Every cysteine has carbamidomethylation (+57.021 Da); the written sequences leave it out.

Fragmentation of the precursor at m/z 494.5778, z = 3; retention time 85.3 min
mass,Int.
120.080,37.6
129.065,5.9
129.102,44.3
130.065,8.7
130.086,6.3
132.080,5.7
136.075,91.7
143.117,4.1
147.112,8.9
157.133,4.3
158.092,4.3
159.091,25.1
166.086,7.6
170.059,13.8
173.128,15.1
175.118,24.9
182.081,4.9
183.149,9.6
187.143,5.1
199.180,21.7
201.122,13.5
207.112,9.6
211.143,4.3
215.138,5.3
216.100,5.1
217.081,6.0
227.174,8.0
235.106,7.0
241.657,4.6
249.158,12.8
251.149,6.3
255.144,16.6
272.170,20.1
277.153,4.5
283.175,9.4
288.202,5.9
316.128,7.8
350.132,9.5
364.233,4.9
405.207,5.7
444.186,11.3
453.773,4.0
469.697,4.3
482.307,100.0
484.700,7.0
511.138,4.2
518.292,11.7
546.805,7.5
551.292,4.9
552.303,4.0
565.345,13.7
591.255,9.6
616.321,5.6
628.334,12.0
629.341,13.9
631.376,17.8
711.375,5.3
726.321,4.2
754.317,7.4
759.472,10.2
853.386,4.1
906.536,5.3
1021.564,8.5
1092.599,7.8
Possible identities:
#1 WEQFYVM[Oxidation]PLPR | confident
Mods: oxidation on M7; Molecular formula: C71H100N16O17S; Matched intensity: 51%; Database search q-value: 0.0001; Protein match: Titin (Ttn, A2ASS6); Species: Mus musculus; Stretches of unproven order: W1-E2, P8-L9
Assigned peaks: 120.080 -> F immonium; 136.075 -> Y immonium; 158.092 -> y1-NH3; 159.091 -> W immonium; 175.118 -> y1; 183.149 -> internal PL-CO; 211.143 -> internal PL; 241.657 -> y4^2; 255.144 -> y2-NH3; 272.170 -> y2; 316.128 -> b2; 444.186 -> b3; 482.307 -> y4; 565.345 -> y5-CH4SO; 591.255 -> b4; 629.341 -> y5; 726.321 -> a5; 754.317 -> b5; 853.386 -> b6

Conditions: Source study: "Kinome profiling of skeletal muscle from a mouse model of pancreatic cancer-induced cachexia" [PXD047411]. organism=Mus musculus. Experimental condition: strain: C57BL/6J; material: quadriceps muscle; extract: multiplexed kinase inhibitor bead enrichment. Digestion enzyme: trypsin. The instrument in this experiment was Q Exactive HF; ions were fragmented by HCD.